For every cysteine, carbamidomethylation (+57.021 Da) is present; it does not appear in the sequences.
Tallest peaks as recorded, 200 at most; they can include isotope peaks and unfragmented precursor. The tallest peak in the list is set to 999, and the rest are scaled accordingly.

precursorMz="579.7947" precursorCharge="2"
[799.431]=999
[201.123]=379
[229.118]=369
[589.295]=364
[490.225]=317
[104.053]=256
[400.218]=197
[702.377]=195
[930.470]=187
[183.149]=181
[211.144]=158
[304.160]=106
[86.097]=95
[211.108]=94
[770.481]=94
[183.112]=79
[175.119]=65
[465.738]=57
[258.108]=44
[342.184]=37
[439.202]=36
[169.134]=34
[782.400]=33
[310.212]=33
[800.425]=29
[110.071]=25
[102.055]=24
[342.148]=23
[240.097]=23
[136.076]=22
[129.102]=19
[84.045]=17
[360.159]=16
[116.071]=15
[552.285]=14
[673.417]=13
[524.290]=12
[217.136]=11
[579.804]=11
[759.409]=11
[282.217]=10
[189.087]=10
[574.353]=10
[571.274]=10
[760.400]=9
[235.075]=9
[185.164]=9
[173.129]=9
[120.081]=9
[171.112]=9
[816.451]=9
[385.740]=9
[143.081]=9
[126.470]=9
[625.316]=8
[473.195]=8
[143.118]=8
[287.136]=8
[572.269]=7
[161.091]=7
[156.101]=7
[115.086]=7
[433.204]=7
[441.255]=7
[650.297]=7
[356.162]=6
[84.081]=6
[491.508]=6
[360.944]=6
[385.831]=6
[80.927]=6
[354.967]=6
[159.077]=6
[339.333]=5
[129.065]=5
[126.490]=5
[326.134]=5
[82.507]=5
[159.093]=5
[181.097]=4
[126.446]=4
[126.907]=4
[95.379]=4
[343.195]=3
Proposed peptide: EVMPLVGEER
Conf.: firm, 99%
Mods: none | Precursor error: -0.2 ppm | Bond coverage: 8 of 9 | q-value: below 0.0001 | Species: Sordaria macrospora | Observed mass: 1157.575 Da | Order taken from the database: E1-V2
Peak labels:
y1	175.119
y2	304.160
y3	433.204
y4	490.225
y5	589.295
y6	702.377
y7	799.431
y7++	400.218
y8	930.470
y8++	465.738
b2	229.118
b3	360.159
y2-NH3	287.136
y4-NH3	473.195
y5-NH3	572.269
y7-NH3	782.400
b2-H2O	211.108
b3-H2O	342.148
b4-H2O	439.202
b5-H2O	552.285
a1	102.055
a2	201.123
internal-PL-CO	183.149
internal-PL	211.144
internal-PLV	310.212
internal-MPL	342.184
internal-VMPL	441.255
internal-PLVGEE	625.316
Imm-E-H2O	84.045
Imm-L/I	86.097
Imm-M	104.053

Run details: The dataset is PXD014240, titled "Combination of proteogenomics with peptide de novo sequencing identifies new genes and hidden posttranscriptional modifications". Biological source: Sordaria macrospora. The sample: strain: R19027 (wild type); genotype: wild type; genome: PRJNA391581; material: mycelium; time: 7 days; medium: BMM liquid medium; method: trypsin digestion, pH 8. Digestion enzyme: trypsin.